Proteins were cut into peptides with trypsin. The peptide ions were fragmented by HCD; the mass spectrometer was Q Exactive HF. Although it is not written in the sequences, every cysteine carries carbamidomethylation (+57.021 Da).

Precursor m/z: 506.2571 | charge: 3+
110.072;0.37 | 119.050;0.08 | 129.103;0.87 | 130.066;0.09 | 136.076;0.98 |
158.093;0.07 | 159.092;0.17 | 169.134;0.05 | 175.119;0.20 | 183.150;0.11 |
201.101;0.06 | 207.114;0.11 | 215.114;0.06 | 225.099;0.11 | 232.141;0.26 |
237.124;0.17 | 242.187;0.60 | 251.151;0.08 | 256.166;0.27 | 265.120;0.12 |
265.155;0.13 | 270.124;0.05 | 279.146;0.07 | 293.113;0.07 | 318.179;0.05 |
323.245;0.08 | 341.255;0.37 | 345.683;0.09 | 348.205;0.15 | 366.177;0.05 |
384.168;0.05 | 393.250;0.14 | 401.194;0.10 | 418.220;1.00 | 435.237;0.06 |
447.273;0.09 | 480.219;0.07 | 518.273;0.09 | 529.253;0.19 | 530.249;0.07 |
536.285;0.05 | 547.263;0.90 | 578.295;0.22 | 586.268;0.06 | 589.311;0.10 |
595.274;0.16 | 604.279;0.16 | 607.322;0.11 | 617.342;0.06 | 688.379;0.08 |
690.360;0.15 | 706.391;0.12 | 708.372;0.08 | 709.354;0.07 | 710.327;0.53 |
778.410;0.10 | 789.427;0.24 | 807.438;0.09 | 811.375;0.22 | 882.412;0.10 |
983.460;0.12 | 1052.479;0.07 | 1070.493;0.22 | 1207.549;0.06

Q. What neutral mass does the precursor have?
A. The calculation (m/z − 1.00728) × 3 returns 1515.749 Da.

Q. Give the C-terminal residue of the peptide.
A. Arginine [R].

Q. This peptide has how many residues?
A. It contains 13 residues.

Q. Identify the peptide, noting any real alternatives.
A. VPIHSTATYEWGR 0.99

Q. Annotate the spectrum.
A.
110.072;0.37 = Imm-H | 119.050;0.08 = unassigned | 129.103;0.87 = unassigned | 130.066;0.09 = unassigned | 136.076;0.98 = Imm-Y |
158.093;0.07 = y1-NH3 | 159.092;0.17 = Imm-W | 169.134;0.05 = a2 | 175.119;0.20 = y1 | 183.150;0.11 = unassigned |
201.101;0.06 = y3-NH3^2 | 207.114;0.11 = unassigned | 215.114;0.06 = y2-NH3 | 225.099;0.11 = int HS | 232.141;0.26 = y2 |
237.124;0.17 = int TY-CO | 242.187;0.60 = unassigned | 251.151;0.08 = int IH | 256.166;0.27 = unassigned | 265.120;0.12 = int TY |
265.155;0.13 = unassigned | 270.124;0.05 = unassigned | 279.146;0.07 = unassigned | 293.113;0.07 = int YE | 318.179;0.05 = b6^2 |
323.245;0.08 = unassigned | 341.255;0.37 = unassigned | 345.683;0.09 = unassigned | 348.205;0.15 = int PIH | 366.177;0.05 = unassigned |
384.168;0.05 = unassigned | 393.250;0.14 = unassigned | 401.194;0.10 = y3-NH3 | 418.220;1.00 = y3 | 435.237;0.06 = int PIHS |
447.273;0.09 = b4 | 480.219;0.07 = unassigned | 518.273;0.09 = unassigned | 529.253;0.19 = y4-H2O | 530.249;0.07 = unassigned |
536.285;0.05 = int PIHST | 547.263;0.90 = y4 | 578.295;0.22 = unassigned | 586.268;0.06 = unassigned | 589.311;0.10 = unassigned |
595.274;0.16 = y10-H2O^2 | 604.279;0.16 = y10^2 | 607.322;0.11 = int PIHSTA | 617.342;0.06 = b6-H2O | 688.379;0.08 = b7-H2O |
690.360;0.15 = unassigned | 706.391;0.12 = b7 | 708.372;0.08 = unassigned | 709.354;0.07 = y12^2 | 710.327;0.53 = y5 |
778.410;0.10 = unassigned | 789.427;0.24 = b8-H2O | 807.438;0.09 = b8 | 811.375;0.22 = y6 | 882.412;0.10 = y7 |
983.460;0.12 = y8 | 1052.479;0.07 = y9-H2O | 1070.493;0.22 = y9 | 1207.549;0.06 = y10

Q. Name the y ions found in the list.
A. y1, y2, y3, y4, y5, y6, y7, y8, y9, y10 and y12.

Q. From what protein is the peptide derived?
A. Alpha-2-macroglobulin family N-region (PBR_0909, D8DVA9), residues 651 to 663.